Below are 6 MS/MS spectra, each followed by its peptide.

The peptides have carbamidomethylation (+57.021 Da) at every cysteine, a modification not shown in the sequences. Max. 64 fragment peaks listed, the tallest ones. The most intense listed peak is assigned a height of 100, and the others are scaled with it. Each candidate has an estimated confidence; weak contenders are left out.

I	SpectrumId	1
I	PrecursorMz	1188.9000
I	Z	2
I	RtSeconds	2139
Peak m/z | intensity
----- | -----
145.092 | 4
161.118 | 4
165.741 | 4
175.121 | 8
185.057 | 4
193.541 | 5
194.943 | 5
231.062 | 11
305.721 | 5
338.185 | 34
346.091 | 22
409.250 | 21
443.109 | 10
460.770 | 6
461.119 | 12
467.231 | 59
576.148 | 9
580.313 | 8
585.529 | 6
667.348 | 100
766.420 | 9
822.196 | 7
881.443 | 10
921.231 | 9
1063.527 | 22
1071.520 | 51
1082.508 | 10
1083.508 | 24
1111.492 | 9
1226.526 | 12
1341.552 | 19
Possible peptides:
1. DDDDDDDDDDDDDDVSIEYR, 0.90
Precursor mass error: +2.6 ppm
Annotation:
  175.121 y1
  231.062 b2
  338.185 y2
  346.091 b3
  443.109 b4-H2O
  461.119 b4
  467.231 y3
  576.148 b5
  580.313 y4
  667.348 y5
  766.420 y6
  881.443 y7
  921.231 b8
  1111.492 y9
  1226.526 y10
  1341.552 y11

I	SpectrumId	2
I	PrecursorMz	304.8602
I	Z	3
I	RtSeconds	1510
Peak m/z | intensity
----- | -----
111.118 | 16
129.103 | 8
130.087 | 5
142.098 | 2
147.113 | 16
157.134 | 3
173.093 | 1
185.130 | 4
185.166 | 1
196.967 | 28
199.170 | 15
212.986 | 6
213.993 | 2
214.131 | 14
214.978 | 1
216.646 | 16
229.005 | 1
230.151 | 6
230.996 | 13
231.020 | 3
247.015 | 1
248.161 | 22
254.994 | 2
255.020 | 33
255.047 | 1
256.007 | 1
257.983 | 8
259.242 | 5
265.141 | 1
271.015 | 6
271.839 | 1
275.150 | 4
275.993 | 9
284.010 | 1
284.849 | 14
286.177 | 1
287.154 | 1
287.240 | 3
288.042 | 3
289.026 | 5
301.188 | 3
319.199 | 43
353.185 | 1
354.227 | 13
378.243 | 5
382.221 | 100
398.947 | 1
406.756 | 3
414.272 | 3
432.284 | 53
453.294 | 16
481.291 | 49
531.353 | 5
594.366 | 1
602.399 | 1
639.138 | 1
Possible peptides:
1. RGPAVLATK, 0.99
Precursor mass error: +3.8 ppm
Annotation:
  129.103 y1-H2O
  130.087 y1-NH3
  147.113 y1
  157.134 internal LA-CO
  173.093 internal AT
  185.130 internal LA
  214.131 b2
  216.646 y4^2
  230.151 y2-H2O
  248.161 y2
  286.177 internal LAT
  301.188 y3-H2O
  319.199 y3
  354.227 a4
  382.221 b4
  414.272 y4-H2O
  432.284 y4
  453.294 a5
  481.291 b5
  531.353 y5

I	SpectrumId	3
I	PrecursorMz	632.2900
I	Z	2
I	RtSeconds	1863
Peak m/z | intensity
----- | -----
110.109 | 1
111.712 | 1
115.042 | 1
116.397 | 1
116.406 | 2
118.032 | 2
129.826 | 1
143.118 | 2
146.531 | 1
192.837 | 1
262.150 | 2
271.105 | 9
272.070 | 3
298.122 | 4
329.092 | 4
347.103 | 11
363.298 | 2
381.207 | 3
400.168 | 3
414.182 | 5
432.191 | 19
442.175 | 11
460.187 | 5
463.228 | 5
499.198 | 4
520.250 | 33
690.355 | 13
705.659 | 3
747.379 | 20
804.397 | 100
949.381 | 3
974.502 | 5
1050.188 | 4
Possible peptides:
1. [Acetyl]-SCGIGGGIGGGSSR, 0.99
Precursor mass error: -1.5 ppm
Annotation:
  262.150 y2
  272.070 b2-H2O
  329.092 b3-H2O
  347.103 b3
  432.191 a4
  442.175 b4-H2O
  460.187 b4
  463.228 y5
  499.198 b5-H2O
  520.250 y6
  690.355 y8
  747.379 y9
  804.397 y10
  974.502 y12

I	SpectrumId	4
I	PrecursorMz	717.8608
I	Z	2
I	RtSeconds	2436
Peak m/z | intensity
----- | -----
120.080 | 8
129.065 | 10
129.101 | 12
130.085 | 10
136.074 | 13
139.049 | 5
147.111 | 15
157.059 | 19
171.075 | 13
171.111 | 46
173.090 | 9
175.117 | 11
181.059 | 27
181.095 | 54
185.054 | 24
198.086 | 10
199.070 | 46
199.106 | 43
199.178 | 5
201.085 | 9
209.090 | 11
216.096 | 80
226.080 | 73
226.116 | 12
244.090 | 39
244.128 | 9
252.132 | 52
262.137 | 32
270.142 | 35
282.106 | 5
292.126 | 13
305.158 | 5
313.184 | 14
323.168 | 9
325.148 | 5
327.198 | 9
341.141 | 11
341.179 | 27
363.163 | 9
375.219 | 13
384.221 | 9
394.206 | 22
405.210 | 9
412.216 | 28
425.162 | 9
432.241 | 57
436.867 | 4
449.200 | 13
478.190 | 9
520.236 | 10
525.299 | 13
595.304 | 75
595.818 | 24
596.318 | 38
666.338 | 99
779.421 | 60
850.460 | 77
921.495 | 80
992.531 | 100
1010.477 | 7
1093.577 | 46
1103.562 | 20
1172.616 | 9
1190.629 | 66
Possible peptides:
1. NEPTAAALAYGLDK selected as M+1, 0.90
Annotation:
  129.101 y1-H2O
  130.085 y1-NH3
  136.074 imm Y
  147.111 y1
  171.111 internal GL
  173.090 internal TA
  181.095 internal PT-H2O
  199.106 internal PT
  216.096 a2
  226.080 b2-H2O
  244.090 b2
  244.128 y2-H2O
  252.132 internal PTA-H2O
  262.137 y2
  270.142 internal PTA
  292.126 internal AYG
  327.198 internal AAAL
  341.141 b3
  341.179 internal PTAA
  375.219 y3
  405.210 internal LAYG
  412.216 internal PTAAA
  425.162 b4-NH3
  432.241 y4
  449.200 internal YGLD
  525.299 internal PTAAAL
  595.304 y5
  595.818 y12^2
  596.318 y12^2 13C
  666.338 y6
  779.421 y7
  850.460 y8
  921.495 y9
  992.531 y10
  1093.577 y11
  1172.616 y12-H2O
  1190.629 y12

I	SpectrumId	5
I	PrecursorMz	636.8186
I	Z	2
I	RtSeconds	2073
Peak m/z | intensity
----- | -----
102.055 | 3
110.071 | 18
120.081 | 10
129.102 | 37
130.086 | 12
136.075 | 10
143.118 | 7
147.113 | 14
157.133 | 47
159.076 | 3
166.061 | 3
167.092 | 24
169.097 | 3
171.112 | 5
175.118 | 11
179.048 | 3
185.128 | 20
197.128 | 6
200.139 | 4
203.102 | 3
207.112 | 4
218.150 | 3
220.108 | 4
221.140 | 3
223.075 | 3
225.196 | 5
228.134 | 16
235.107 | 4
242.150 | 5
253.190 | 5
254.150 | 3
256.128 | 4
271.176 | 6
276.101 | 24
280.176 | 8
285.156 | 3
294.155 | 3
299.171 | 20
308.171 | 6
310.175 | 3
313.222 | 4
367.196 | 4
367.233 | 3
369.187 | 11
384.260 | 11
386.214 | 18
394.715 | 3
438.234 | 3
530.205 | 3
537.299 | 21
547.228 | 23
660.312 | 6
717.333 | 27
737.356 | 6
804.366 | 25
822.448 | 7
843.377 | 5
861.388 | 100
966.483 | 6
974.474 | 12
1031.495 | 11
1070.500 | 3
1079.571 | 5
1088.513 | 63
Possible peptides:
1. ALGGLGSGICPN[Deamidated]R, 0.99
Precursor mass error: -5.2 ppm
Annotation:
  143.118 internal LG-CO
  157.133 a2
  171.112 internal LG
  175.118 y1
  185.128 b2
  228.134 internal LGG
  242.150 b3
  271.176 a4
  285.156 internal GGLG
  299.171 b4
  369.187 y3-H2O
  530.205 y4-NH3
  547.228 y4
  660.312 y5
  717.333 y6
  804.366 y7
  843.377 y8-H2O
  861.388 y8
  974.474 y9
  1031.495 y10
  1070.500 y11-H2O
  1088.513 y11

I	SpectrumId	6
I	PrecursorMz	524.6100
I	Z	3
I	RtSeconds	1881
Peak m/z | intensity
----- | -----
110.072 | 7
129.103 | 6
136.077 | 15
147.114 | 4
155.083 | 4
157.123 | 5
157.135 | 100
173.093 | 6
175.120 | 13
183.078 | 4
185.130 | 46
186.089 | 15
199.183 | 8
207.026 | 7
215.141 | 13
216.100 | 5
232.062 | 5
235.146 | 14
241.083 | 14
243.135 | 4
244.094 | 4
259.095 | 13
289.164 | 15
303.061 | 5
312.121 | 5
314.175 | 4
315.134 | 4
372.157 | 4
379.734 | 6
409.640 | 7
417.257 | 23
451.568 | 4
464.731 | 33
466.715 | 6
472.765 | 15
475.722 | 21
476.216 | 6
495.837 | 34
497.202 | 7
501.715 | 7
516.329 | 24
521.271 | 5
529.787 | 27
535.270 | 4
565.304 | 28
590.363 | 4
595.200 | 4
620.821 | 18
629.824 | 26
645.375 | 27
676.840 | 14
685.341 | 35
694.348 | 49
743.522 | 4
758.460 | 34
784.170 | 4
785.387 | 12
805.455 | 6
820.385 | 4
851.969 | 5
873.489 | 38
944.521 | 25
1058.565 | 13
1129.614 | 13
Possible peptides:
1. ALEEANADLEQKIK, 0.90
Precursor mass error: -7.7 ppm
Annotation:
  147.114 y1
  157.135 a2
  185.130 b2
  314.175 b3
  379.734 y6^2
  472.765 y8^2
  521.271 y9-NH3^2
  529.787 y9^2
  565.304 y10^2
  620.821 y11-H2O^2
  629.824 y11^2
  645.375 y5
  685.341 y12-H2O^2
  694.348 y12^2
  758.460 y6
  873.489 y7
  944.521 y8
  1058.565 y9
  1129.614 y10

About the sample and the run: Sample species: Homo sapiens. Fragmented by HCD.